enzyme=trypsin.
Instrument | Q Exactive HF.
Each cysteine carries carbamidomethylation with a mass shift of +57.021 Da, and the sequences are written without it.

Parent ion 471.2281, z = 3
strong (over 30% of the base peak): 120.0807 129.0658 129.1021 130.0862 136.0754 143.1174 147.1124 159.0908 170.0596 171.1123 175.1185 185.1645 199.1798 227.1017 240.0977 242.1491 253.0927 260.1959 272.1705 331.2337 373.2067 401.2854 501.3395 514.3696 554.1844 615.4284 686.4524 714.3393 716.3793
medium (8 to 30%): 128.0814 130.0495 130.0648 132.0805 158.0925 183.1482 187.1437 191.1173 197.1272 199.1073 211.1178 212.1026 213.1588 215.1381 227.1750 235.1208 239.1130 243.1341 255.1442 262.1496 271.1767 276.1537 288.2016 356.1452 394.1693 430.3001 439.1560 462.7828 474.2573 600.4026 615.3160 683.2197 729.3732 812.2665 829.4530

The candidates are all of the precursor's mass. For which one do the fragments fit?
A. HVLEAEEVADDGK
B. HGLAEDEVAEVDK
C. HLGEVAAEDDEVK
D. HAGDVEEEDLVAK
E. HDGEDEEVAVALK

(E)

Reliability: 0.99
Identified fragments:
mz,ion
147.11,y1+
260.20,y2+
331.23,y3+
430.30,y4+
501.34,y5+
600.40,y6+
253.09,b2+
439.16,b4+
554.18,b5+
683.22,b6+
812.27,b7+
129.10,y1-H2O+
130.09,y1-NH3+
242.15,int(AVA)